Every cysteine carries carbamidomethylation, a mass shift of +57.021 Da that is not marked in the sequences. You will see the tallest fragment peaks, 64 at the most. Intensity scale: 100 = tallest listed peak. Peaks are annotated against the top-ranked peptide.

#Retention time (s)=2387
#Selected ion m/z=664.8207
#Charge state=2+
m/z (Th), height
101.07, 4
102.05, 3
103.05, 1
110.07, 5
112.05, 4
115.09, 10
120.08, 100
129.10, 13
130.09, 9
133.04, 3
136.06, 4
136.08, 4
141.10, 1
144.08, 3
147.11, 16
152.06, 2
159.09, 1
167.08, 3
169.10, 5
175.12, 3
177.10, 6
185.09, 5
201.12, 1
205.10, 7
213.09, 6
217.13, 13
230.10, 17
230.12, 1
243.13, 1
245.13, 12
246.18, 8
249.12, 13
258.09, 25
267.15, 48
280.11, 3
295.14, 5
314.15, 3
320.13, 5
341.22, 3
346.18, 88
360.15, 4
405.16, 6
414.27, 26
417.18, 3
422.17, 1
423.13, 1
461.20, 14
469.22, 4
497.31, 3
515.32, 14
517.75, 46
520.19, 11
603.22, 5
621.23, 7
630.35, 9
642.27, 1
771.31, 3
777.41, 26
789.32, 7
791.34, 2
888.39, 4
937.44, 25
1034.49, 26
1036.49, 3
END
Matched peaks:
* 147.11 = y1
* 246.18 = y2
* 414.27 = y4
* 515.32 = y5
* 630.35 = y6
* 777.41 = y7
* 937.44 = y8
* 469.22 = y8++
* 1034.49 = y9
* 517.75 = y9++
* 295.14 = b2
* 129.10 = y1-H2O
* 130.09 = y1-NH3
* 497.31 = y5-H2O
* 267.15 = a2
* 141.10 = int. PA-CO
* 169.10 = int. PA
* 217.13 = int. FP-CO
* 230.10 = int. PC-CO
* 245.13 = int. FP
* 258.09 = int. PC
* 405.16 = int. FPC
* 461.20 = int. FDTP
* 520.19 = int. PCFD
* 621.23 = int. PCFDT
* 120.08 = imm. F
* 133.04 = imm. C(cam)
Possible peptides:
  FFPCFDTPAVK: confident, 99%
PTMs: only the fixed ones
Calculated monoisotopic mass: 1327.6271 Da
Matched intensity: 69%
Backbone bonds with an ion: 8 of 10

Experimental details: The sample was sourced from Homo sapiens. Sample details: run type: fraction series; strain: MHCC97H; material: cells; health: hepatocellular carcinoma; method: Q Exactive, data-dependent LC-MS/MS. Which fragmentation method? HCD.